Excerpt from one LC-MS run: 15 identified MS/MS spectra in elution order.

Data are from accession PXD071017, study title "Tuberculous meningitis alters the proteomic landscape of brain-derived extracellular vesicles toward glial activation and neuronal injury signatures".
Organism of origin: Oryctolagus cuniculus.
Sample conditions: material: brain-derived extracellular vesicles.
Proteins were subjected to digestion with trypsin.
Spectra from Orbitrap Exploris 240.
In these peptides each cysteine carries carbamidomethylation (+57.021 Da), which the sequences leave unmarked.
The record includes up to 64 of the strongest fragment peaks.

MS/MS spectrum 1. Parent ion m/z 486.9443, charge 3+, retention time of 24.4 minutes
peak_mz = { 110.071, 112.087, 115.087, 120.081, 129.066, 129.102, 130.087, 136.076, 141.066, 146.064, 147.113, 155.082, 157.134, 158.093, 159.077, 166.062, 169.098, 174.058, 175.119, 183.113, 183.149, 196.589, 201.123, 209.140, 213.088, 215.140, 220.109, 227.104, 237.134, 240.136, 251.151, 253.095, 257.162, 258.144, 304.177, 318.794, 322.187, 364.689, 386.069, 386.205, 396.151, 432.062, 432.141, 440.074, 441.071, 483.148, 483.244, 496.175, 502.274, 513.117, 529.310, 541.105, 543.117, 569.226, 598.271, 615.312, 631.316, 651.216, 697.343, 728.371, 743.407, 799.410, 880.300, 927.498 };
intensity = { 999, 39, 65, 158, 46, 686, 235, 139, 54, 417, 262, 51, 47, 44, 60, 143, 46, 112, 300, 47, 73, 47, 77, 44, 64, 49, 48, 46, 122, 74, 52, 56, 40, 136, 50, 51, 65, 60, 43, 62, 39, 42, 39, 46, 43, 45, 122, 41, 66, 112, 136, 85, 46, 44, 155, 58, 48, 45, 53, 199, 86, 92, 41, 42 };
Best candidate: ALHPLKAPEAQQR
Estimated probability: 99%
Next best: none in contention
Elemental formula: C64H107N21O18 | Calculated monoisotopic mass: 1457.8103 Da | Species: Oryctolagus cuniculus | Order not shown by the fragments: A1-H3, P4-L5, A10-Q12
Peaks accounted for: immonium H 110.071 | y1 175.119 | y6 728.371 | y7 799.410 | y4 502.274 | b3 322.187 | y6^2+ 364.689 | b3-H2O 304.177 | y5 631.316 | a2 157.134 | y1-NH3 158.093 | y8 927.498 | immonium R-NH3 112.087

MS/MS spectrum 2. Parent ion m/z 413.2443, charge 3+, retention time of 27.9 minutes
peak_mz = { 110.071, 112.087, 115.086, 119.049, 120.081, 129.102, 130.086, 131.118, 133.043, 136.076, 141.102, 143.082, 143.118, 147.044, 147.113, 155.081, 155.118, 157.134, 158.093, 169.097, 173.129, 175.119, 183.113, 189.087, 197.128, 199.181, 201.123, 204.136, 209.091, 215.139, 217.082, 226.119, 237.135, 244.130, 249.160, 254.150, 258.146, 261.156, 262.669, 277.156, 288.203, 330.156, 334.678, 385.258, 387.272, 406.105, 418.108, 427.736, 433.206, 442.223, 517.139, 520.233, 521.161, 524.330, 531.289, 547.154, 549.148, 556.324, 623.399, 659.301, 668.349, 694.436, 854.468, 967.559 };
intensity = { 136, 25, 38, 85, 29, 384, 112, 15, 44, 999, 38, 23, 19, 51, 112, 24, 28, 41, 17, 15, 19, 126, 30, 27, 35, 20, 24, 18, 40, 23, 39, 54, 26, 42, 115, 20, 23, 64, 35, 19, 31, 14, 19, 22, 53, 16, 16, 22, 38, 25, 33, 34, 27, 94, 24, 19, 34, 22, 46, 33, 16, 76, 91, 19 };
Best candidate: KAALCAVHVIR
Estimated probability: 99%
Next best: none in contention
Elemental formula: C54H96N18O13S | Calculated monoisotopic mass: 1236.7125 Da | Species: Oryctolagus cuniculus | Order not shown by the fragments: K1-A3
Peaks accounted for: immonium H 110.071 | y1 175.119 | y4 524.330 | y7 854.468 | y6 694.436 | y3 387.272 | y5 623.399 | immonium C(cam) 133.043 | y4^2+ 262.669 | y2 288.203 | b2-NH3 183.113 | immonium R-NH3 112.087 | y7^2+ 427.736 | b3-NH3 254.150 | y8 967.559 | y1-NH3 158.093

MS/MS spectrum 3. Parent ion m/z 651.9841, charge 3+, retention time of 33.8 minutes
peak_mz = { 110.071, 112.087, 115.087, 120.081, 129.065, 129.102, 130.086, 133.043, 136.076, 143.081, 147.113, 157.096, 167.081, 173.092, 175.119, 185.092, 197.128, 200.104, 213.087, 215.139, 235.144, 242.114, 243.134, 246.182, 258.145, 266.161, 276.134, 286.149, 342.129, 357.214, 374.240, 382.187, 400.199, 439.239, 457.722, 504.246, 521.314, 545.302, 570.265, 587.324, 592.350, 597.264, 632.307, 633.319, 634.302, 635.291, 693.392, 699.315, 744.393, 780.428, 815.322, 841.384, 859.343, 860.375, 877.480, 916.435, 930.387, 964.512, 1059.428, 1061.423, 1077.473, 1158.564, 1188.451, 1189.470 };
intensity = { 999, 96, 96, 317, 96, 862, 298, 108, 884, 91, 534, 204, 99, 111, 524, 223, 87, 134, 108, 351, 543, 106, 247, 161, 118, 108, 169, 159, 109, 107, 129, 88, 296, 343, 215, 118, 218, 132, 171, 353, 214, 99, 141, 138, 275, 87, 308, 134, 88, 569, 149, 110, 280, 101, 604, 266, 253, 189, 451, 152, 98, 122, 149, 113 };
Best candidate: YVHKDESMSPSTAFQVK
Estimated probability: 99%
Next best: none in contention
Elemental formula: C86H132N22O28S | Calculated monoisotopic mass: 1952.9302 Da | Species: Oryctolagus cuniculus | Order not shown by the fragments: Y1-H3, K4-M8
Peaks accounted for: immonium H 110.071 | immonium Y 136.076 | y1-H2O 129.102 | y8 877.480 | y7 780.428 | a2 235.144 | y1 147.113 | y8^2+ 439.239 | immonium F 120.081 | y6 693.392 | y1-NH3 130.086 | b3 400.199 | internal SP 185.092 | y4 521.314 | y5 592.350 | internal SP-CO 157.096 | y9 964.512 | internal FQ 276.134 | y2 246.182 | internal PSTAFQ 632.307 | y3 374.240 | internal PSTAF 504.246 | internal TA 173.092 | b7-H2O 841.384 | internal HK 266.161 | y3-NH3 357.214 | internal SP-H2O 167.081 | b9 1077.473 | b3-H2O 382.187

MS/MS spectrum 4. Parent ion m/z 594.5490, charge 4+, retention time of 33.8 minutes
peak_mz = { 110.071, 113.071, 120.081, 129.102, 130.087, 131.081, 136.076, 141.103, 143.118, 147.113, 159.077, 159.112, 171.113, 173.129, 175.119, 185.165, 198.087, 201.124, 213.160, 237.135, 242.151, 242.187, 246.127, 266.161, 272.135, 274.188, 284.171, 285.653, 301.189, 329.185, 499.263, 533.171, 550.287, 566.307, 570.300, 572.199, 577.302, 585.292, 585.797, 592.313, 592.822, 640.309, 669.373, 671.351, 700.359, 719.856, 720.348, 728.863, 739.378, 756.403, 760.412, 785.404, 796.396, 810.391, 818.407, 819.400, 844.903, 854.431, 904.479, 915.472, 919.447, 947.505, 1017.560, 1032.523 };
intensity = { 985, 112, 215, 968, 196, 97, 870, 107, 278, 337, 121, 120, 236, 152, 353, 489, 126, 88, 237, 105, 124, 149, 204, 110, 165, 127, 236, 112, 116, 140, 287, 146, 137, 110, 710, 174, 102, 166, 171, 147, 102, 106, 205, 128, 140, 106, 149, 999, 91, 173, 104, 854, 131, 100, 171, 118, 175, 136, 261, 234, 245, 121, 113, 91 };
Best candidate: GTGLVHTAPAHGLEDYSVASQHK
Estimated probability: 99%
Next best: none in contention
Elemental formula: C103H159N31O34 | Calculated monoisotopic mass: 2374.1666 Da | Species: Oryctolagus cuniculus | Order not shown by the fragments: G1-T2, G3-L4, V5-G12, L13-E14, S20-Q21
Peaks accounted for: b15^2+ 728.863 | immonium H 110.071 | y1-H2O 129.102 | immonium Y 136.076 | y5 570.300 | internal LV-CO 185.165 | y1 147.113 | y4 499.263 | internal GL-CO 143.118 | internal LV 213.160 | y2 284.171 | internal GL 171.113 | y6 669.373 | y1-NH3 130.087 | b17-H2O^2+ 844.903 | y7 756.403 | b4 329.185 | b12^2+ 550.287 | b14^2+ 671.351 | b3-H2O 198.087 | b2 159.077 | a4 301.189 | y5^2+ 285.653 | y2-H2O 266.161 | b15-H2O^2+ 719.856 | internal VH 237.135 | b16^2+ 810.391 | a2 131.081 | y7-NH3 739.378

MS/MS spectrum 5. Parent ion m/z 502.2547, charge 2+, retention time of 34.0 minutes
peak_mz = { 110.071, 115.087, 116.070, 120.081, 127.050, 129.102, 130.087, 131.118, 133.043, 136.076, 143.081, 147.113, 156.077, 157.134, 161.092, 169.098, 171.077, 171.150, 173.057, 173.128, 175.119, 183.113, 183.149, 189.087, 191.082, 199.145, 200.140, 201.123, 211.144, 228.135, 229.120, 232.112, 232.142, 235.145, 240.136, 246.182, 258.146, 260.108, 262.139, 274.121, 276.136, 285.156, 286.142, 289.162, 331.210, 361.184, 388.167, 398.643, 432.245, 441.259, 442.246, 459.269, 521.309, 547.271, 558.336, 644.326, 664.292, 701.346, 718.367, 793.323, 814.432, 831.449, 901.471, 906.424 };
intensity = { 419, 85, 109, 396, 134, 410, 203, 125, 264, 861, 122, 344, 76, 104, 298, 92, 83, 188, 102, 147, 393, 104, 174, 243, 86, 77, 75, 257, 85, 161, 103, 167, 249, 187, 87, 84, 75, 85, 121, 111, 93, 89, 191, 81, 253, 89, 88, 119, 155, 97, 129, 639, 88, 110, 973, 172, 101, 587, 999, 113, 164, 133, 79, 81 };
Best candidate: GDLCVQVGR
Estimated probability: 99%
Next best: none in contention
Elemental formula: C40H70N14O14S | Calculated monoisotopic mass: 1002.4917 Da | Species: Oryctolagus cuniculus | Order not shown by the fragments: G1-D2
Peaks accounted for: y6 718.367 | y5 558.336 | y4 459.269 | y6-NH3 701.346 | y1 175.119 | immonium C(cam) 133.043 | y3 331.210 | y2 232.142 | b3 286.142 | y7-NH3 814.432 | y7 831.449 | y4-NH3 442.246 | b2 173.057 | y4-H2O 441.259 | internal QVG 285.156 | internal CVQ 388.167 | a3 258.146

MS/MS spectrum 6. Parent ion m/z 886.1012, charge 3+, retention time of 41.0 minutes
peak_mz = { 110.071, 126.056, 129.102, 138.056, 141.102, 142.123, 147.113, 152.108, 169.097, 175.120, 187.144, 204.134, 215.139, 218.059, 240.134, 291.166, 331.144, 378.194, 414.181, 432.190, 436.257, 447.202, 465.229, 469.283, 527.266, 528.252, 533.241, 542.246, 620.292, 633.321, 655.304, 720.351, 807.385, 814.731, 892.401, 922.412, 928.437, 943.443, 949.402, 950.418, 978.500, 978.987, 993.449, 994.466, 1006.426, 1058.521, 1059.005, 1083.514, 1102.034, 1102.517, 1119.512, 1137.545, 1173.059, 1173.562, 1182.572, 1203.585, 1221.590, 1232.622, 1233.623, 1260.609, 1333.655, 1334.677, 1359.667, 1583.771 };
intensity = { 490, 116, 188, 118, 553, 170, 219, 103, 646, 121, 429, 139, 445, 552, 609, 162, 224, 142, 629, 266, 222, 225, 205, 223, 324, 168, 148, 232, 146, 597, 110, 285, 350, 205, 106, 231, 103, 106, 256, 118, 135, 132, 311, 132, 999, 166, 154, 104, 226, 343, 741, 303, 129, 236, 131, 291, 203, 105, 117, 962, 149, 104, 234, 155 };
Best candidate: LTPAASCSVSVSHVGPIADSSPASSSGK
Estimated probability: 99%
Next best: none in contention
Elemental formula: C110H182N32O42S | Calculated monoisotopic mass: 2655.2810 Da | Species: Oryctolagus cuniculus | Order not shown by the fragments: L1-T2, A5-C7, S8-V11, S12-H13, P16-I17, P22-A23
Peaks accounted for: y14 1260.609 | internal PA 169.097 | internal PAA 240.134 | y7 633.321 | internal PA-CO 141.102 | immonium H 110.071 | b2 215.139 | a2 187.144 | y9 807.385 | y11 993.449 | y24^2+ 1137.545 | y13 1203.585 | y8 720.351 | y25^2+ 13C 1173.562 | y15 1359.667 | y10 922.412 | b5-H2O 436.257 | y1 147.113 | y5 465.229 | y26^2+ 1221.590 | y1-H2O 129.102 | y3 291.166 | y17 1583.771 | y4 378.194 | y2 204.134 | y21^2+ 978.500 | y25^2+ 1173.059

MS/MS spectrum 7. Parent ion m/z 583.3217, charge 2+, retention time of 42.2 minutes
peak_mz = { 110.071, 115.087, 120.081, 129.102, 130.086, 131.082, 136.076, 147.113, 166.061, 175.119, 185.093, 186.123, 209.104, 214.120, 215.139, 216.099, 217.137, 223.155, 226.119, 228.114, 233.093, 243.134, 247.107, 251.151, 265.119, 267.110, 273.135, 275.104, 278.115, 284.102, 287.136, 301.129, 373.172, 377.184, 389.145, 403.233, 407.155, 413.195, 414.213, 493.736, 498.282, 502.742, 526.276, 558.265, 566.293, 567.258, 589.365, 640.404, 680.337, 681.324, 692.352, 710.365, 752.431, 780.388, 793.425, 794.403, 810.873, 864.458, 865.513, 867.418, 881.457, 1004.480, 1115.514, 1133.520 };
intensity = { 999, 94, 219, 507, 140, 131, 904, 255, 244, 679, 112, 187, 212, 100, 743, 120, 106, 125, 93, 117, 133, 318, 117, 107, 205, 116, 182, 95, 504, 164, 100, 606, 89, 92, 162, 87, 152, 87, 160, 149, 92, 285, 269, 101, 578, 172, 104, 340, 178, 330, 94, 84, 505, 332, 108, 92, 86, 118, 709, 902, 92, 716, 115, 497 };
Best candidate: YHLYSTILR
Estimated probability: 98%
Next best: none in contention
Elemental formula: C55H84N14O14 | Calculated monoisotopic mass: 1164.6291 Da | Species: Oryctolagus cuniculus | Order not shown by the fragments: Y1-H2, S5-L8
Peaks accounted for: immonium H 110.071 | immonium Y 136.076 | y7 865.513 | y1 175.119 | b2 301.129 | y6 752.431 | a2 273.135 | b3 414.213 | y5 589.365
Probable second peptide in the scan: SDVAILYNDR [z=2] - b4 373.172 | y5 680.337 | y6 793.425 | y7 864.458

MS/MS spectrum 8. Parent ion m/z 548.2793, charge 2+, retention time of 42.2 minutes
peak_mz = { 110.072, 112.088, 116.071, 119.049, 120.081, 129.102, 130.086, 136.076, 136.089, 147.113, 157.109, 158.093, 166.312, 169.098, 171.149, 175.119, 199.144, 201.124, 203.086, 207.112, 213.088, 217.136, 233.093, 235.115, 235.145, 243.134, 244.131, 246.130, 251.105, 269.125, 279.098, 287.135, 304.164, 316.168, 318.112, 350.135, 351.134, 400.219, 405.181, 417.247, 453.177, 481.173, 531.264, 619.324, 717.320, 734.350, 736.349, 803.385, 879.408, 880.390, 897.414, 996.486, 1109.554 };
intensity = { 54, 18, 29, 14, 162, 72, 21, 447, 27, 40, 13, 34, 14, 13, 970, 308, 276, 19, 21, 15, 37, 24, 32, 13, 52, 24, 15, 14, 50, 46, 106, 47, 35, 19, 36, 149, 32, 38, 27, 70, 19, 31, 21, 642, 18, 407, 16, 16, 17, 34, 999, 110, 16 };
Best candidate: VVYDAMIER
Estimated probability: 99%
Next best: none in contention
Elemental formula: C48H78N12O15S | Calculated monoisotopic mass: 1094.5430 Da | Species: Oryctolagus cuniculus | Order not shown by the fragments: A5-M6
Peaks accounted for: y7 897.414 | a2 171.149 | y5 619.324 | immonium Y 136.076 | y6 734.350 | y1 175.119 | b2 199.144 | internal YDA 350.135 | y8 996.486 | internal YD 279.098 | y3 417.247 | internal YD-CO 251.105 | y2-NH3 287.135 | y3-NH3 400.219 | internal DAM 318.112 | y2 304.164 | y7-NH3 880.390 | y1-NH3 158.093 | internal YDAM 481.173 | internal IE 243.134 | internal AM 203.086 | y4-NH3 531.264 | internal AMI 316.168 | immonium R-NH3 112.088 | y6-NH3 717.320 | y7-H2O 879.408 | y1-H2O 157.109

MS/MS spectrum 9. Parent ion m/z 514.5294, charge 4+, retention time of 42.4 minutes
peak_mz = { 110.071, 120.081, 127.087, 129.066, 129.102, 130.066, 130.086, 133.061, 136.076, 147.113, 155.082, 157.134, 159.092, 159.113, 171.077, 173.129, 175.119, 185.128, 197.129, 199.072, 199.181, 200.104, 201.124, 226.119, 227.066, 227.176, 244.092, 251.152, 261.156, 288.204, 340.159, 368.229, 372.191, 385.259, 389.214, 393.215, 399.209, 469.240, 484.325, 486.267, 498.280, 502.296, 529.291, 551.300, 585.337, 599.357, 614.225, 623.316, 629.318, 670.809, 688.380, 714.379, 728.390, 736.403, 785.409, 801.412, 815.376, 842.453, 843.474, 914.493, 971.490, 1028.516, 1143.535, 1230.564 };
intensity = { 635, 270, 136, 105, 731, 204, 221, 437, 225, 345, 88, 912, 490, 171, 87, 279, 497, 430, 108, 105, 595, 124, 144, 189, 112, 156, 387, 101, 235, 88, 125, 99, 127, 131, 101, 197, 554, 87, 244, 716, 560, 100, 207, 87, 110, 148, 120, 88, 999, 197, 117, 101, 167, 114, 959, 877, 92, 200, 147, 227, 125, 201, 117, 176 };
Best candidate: DQLIHNLLKEEHVPQNK
Estimated probability: 90%
Next best: none in contention
Elemental formula: C90H147N27O28 | Calculated monoisotopic mass: 2054.0909 Da | Order not shown by the fragments: D1-Q2, H5-H12
Peaks accounted for: y1-H2O 129.102 | y4 486.267 | immonium H 110.071 | b2 244.092 | y1 147.113 | y2 261.156 | y1-NH3 130.086 | y13^3+ 529.291 | y3-NH3 372.191 | internal PQN 340.159 | b2-NH3 227.066 | y5 585.337 | y3 389.214 | y4-NH3 469.240
Probable second peptide in the scan: ILSDDVPIR [z=2] - y1 175.119 | b2 227.176 | y2 288.204 | y3 385.259 | y4 484.325 | y6 714.379 | y7 801.412 | y8 914.493

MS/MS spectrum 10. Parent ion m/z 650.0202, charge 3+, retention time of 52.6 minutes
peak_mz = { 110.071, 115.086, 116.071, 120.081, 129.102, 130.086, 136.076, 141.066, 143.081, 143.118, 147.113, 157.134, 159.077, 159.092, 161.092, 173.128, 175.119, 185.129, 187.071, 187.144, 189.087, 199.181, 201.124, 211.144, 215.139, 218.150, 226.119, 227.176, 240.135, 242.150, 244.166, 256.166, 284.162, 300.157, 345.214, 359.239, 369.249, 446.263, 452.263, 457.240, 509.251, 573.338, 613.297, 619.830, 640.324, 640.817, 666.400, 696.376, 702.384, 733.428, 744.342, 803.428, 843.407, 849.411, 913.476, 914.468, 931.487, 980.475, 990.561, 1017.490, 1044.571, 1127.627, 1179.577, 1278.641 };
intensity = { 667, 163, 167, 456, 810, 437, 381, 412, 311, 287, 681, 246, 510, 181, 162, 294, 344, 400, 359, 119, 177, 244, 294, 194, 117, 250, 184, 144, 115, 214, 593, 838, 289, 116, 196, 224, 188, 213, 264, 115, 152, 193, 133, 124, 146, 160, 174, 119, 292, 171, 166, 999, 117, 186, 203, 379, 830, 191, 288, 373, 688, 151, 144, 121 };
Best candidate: STLAALIVAQHVMHSNQK
Estimated probability: 99%
Next best: none in contention
Elemental formula: C84H142N26O25S | Calculated monoisotopic mass: 1947.0360 Da | Species: Oryctolagus cuniculus | Order not shown by the fragments: S1-T2, L3-L6, A9-Q10, H14-Q17
Peaks accounted for: y1-H2O 129.102 | y1 147.113 | immonium H 110.071 | y1-NH3 130.086 | b3-H2O 284.162 | y8 980.475 | b2 189.087 | y6 744.342 | a2 161.092 | y10 1179.577 | y5 613.297 | y11 1278.641 | y12^2+ 696.376 | y7 843.407

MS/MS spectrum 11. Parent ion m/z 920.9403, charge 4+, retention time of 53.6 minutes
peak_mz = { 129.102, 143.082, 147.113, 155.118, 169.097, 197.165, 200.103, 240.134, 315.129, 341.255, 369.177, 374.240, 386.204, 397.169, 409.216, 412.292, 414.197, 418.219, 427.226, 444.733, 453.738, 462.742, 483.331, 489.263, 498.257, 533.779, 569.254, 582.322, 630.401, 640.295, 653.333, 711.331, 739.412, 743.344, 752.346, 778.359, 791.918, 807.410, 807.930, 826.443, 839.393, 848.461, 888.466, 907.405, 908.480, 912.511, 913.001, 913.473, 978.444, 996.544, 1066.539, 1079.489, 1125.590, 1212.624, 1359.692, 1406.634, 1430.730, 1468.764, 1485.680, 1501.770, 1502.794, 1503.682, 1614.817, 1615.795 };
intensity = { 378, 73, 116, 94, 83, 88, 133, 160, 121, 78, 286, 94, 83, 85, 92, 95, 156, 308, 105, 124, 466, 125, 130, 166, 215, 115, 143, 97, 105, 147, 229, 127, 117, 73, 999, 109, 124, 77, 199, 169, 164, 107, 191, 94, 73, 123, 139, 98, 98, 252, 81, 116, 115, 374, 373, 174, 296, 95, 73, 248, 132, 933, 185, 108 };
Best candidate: QADVPAAVTAAAATTPAAEEAAAQPPTETAESSQAEEK
Estimated probability: 90%
Next best: none in contention
Elemental formula: C153H246N42O63 | Calculated monoisotopic mass: 3679.7337 Da | Species: Oryctolagus cuniculus | Order not shown by the fragments: Q1-A2, P5-A7, V8-Q24, P26-E28, S32-E37
Peaks accounted for: y14^2+ 752.346 | y14 1503.682 | y1-H2O 129.102 | internal PAAE 369.177 | b7 653.333 | y13 1406.634 | internal PAA 240.134 | b4 414.197 | internal PAAEEA 569.254 | b2 200.103 | b3 315.129 | y10 1079.489 | y1 147.113 | y7 778.359 | y9 978.444 | y8 907.405 | b4-NH3 397.169 | a4 386.204 | y14-H2O 1485.680 | y14-H2O^2+ 743.344
Probable second peptide in the scan: KVLAAFSEGLSHLDNLK [z=2] - b3 341.255 | y3 374.240 | b4 412.292 | b5 483.331 | b6 630.401 | y6 739.412 | y7 826.443 | y9 996.544 | y10 1125.590 | y11 1212.624 | y12 1359.692 | y13 1430.730 | y14 1501.770

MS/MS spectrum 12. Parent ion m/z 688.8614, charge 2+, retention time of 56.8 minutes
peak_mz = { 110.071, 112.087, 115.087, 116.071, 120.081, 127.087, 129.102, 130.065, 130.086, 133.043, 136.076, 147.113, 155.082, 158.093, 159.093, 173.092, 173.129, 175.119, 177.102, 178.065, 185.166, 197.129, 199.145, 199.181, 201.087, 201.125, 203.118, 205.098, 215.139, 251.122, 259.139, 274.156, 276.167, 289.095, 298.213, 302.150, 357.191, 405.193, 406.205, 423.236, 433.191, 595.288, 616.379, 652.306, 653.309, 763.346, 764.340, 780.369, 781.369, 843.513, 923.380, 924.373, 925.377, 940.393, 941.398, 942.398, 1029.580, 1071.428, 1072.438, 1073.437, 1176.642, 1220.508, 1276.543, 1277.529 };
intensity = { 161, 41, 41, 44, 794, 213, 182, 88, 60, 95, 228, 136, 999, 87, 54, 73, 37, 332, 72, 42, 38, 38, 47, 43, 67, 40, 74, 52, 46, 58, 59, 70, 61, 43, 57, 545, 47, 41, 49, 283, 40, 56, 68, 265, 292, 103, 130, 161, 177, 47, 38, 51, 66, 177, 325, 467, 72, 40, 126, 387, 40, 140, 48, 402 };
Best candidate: AEFGENLTQVLR
Estimated probability: 90%
Next best: none in contention
Elemental formula: C60H97N17O20 | Calculated monoisotopic mass: 1375.7096 Da | Species: Oryctolagus cuniculus | Order not shown by the fragments: A1-E2, G4-E5, N6-L7, T8-L11
Peaks accounted for: immonium F 120.081 | y1 175.119 | y1-NH3 158.093 | a2 173.092 | y9 1029.580 | y5 616.379 | b2 201.087 | y7 843.513 | immonium R-NH3 112.087 | y10 1176.642

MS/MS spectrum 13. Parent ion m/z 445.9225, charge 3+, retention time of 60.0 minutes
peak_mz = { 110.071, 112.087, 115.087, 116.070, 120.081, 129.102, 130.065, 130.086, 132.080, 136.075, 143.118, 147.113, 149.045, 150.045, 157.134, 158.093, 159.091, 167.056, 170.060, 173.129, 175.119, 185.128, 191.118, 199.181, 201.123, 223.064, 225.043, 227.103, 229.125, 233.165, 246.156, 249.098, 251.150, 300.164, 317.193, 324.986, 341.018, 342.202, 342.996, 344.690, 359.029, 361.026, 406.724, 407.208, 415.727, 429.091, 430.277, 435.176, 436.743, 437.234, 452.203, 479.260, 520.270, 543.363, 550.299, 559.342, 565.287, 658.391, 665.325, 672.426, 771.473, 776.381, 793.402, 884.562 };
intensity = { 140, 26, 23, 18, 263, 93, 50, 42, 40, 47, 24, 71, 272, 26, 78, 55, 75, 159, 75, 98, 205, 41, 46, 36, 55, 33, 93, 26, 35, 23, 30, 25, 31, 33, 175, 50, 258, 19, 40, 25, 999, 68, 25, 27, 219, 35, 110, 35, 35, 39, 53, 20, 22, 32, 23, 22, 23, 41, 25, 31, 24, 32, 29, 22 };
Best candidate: WQHLLDLIAAR
Estimated probability: 99%
Next best: none in contention
Elemental formula: C62H98N18O15 | Calculated monoisotopic mass: 1334.7459 Da | Species: Oryctolagus cuniculus | Order not shown by the fragments: W1-H3
Peaks accounted for: y1 175.119 | y3 317.193 | immonium H 110.071 | y4 430.277 | immonium W 159.091 | y1-NH3 158.093 | b3 452.203 | y6 658.391 | b3-NH3 435.176 | y3-NH3 300.164 | y5 543.363 | b6-NH3 776.381 | y2 246.156 | b6 793.402 | immonium R-NH3 112.087 | y7 771.473 | b4 565.287 | y8 884.562 | internal HLLD 479.260 | internal LLD 342.202

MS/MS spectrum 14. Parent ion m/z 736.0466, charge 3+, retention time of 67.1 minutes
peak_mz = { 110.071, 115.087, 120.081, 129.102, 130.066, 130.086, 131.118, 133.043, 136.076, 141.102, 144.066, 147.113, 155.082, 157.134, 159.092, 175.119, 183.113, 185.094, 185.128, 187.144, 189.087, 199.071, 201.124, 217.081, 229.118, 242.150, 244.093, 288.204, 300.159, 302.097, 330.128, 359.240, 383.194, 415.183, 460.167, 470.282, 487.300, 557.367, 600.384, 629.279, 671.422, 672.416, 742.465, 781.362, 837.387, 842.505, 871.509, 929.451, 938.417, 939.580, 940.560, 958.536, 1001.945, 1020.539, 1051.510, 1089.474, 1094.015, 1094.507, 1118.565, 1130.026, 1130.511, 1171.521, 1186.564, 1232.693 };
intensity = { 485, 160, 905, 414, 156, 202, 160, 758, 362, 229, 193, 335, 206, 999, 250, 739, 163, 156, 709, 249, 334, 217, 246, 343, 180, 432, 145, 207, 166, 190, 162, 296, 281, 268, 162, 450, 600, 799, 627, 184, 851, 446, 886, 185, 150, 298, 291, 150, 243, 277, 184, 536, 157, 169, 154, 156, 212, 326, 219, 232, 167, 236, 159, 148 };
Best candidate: DTQDIIHDLESPGIDPSIIK
Estimated probability: 90%
Next best: none in contention
Elemental formula: C96H156N24O35 | Calculated monoisotopic mass: 2205.1165 Da | Species: Oryctolagus cuniculus | Order not shown by the fragments: D1-T2, Q3-D4, I5-D8, E10-S11, G13-D15, P16-S17
Peaks accounted for: y5 557.367 | immonium H 110.071 | y9^2+ 470.282 | y1-H2O 129.102 | b2 217.081 | y1 147.113 | a2 189.087 | y8 842.505 | internal PGID 383.194 | y3^2+ 187.144 | b8 938.417 | b2-H2O 199.071 | y1-NH3 130.086 | b4 460.167 | b9 1051.510
Probable second peptide in the scan: LADDVDLEQVANETHGHVGADLAALCSEAALQAIR [z=5] - y1 175.119 | b2 185.128 | y2 288.204 | y3 359.240 | b4 415.183 | y4 487.300 | y5 600.384 | b6 629.279 | y6 671.422 | y9 958.536 | y10 1118.565

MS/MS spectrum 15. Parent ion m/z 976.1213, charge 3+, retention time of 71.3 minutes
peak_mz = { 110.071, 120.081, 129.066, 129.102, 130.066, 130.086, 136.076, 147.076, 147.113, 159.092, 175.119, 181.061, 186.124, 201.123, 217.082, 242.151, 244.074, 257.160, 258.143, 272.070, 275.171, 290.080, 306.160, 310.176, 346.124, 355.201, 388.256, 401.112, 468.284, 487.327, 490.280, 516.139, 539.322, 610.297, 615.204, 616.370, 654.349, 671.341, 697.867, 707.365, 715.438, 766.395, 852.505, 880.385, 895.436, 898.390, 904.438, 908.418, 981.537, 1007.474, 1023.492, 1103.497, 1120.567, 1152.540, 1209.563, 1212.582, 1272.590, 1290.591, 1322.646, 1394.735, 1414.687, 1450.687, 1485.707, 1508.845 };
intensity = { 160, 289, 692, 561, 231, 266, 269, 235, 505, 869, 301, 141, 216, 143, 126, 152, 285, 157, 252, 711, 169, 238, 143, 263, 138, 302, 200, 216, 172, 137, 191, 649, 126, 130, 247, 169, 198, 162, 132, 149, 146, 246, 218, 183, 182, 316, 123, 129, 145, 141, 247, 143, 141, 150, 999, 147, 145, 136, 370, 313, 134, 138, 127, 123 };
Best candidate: SPGSPAGEGTGPPPTWQIGEQEFEALMR
Estimated probability: 90%
Next best: none in contention
Elemental formula: C128H192N34O43S | Calculated monoisotopic mass: 2925.3603 Da | Species: Oryctolagus cuniculus | Order not shown by the fragments: S1-G11, P12-T15, F23-E24, A25-L26
Peaks accounted for: y10 1209.563 | immonium W 159.092 | y11 1322.646 | b11 898.390 | y1 175.119 | immonium F 120.081 | y8 1023.492 | y6 766.395 | y4 490.280 | b11-H2O 880.385 | y7 895.436 | y9 1152.540 | b15-H2O 1272.590 | y2 306.160 | y12 1450.687 | b15 1290.591 | internal PPTWQ 610.297
Probable second peptide in the scan: ECEDVMDWINDKEAIVTSEELGQDLEHVEVLQK [z=4] - y1 147.113 | y2 275.171 | b2 290.080 | y3 388.256 | y4 487.327 | y5 616.370 | y6 715.438 | y8 981.537 | y12 1394.735